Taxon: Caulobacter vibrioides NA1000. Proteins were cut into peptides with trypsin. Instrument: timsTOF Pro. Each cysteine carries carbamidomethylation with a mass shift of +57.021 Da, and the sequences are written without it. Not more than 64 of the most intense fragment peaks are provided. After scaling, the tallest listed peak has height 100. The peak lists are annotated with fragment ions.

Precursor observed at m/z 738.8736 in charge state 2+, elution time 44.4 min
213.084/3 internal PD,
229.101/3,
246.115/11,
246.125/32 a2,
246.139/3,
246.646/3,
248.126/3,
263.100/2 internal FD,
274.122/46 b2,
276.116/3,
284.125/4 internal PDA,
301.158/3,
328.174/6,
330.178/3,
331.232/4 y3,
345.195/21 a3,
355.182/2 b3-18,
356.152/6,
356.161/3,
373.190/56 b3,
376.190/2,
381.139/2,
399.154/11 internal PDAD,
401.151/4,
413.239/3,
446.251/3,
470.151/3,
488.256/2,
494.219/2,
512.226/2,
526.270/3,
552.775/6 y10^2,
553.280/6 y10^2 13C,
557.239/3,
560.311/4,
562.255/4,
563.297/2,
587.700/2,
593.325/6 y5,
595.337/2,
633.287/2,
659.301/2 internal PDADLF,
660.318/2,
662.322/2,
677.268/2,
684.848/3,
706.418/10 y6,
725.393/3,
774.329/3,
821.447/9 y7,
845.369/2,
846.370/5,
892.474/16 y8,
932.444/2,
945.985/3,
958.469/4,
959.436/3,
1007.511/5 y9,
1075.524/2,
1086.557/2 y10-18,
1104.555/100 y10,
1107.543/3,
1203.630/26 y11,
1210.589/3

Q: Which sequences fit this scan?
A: {"CLVPDADLFDAIK": "99%"}